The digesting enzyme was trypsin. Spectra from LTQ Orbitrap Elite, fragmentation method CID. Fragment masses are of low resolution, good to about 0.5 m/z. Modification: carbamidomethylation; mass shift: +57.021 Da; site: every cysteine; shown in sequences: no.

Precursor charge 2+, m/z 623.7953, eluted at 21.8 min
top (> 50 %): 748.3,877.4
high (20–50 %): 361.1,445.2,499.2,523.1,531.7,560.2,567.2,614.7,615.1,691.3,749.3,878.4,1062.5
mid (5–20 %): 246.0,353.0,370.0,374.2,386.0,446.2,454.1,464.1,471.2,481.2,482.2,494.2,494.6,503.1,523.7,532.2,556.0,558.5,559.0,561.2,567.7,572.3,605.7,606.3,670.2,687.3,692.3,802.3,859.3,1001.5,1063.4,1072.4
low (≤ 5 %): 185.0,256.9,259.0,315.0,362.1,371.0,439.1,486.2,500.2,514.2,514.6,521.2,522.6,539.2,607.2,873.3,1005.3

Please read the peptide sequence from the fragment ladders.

Precursor at m/z 623.7953 and 2+, hence neutral mass 1245.576 Da.

The y ions, taken from the C-terminus, build up from water plus a proton (19.018):
y2 246.0: +227.0 = maybe A + R, or K/Q + V, or L/I + N; order not shown
y3 374.2: +128.2 = K/Q
y4 445.2: +71.0 = A
y5 560.2: +115.0 = D
y6 691.3: +131.1 = M
y7 748.3: +57.0 = G
y8 877.4: +129.1 = E
y9 1005.3: +127.9 = K/Q
y10 1062.5: +57.2 = G
Delta mass, final y ion to intact peptide (MH+): 184.1 = maybe A + L/I, or P + S; order not shown

For the b series, read from the N-terminus and start from a proton (1.007):
b2 185.0: +184.0 = maybe A + L/I, or P + S; order not shown
b4 370.0: +185.0 = maybe A + N, or G + K/Q; order not shown
b5 499.2: +129.2 = E
b7 687.3: +188.1 = maybe G + M, or S + T; order not shown
b8 802.3: +115.0 = D
b9 873.3: +71.0 = A
b10 1001.5: +128.2 = K/Q
b11 1072.4: +70.9 = A
Remaining mass between the last b ion and MH+ - H2O: 156.2 = R

From these steps alone: {184.0}G(K/Q)EGMDA(K/Q)AR.

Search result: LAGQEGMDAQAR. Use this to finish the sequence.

184.0 Da is LA, whose residues add up to 184.121.
The whole peptide comes to 1245.577 Da, against 1245.576 measured.

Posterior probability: 0.99
Assigned peaks: 246.0 y2, 374.2 y3, 445.2 y4, 560.2 y5, 691.3 y6, 748.3 y7, 877.4 y8, 439.1 y8^2+, 1005.3 y9, 503.1 y9^2+, 1062.5 y10, 531.7 y10^2+, 567.2 y11^2+, 185.0 b2, 370.0 b4, 499.2 b5, 687.3 b7, 802.3 b8, 873.3 b9, 1001.5 b10, 1072.4 b11, 859.3 y8-18, 494.2 y9-18^2+, 353.0 b4-17, 481.2 b5-18, 539.2 b6-17, 670.2 b7-17, 471.2 a5, 615.1 prec-18^2+, 371.0 b4 iso1, 446.2 y4 iso1, 500.2 b5 iso1, 561.2 y5 iso1, 692.3 y6 iso1, 749.3 y7 iso1, 878.4 y8 iso1, 1063.4 y10 iso1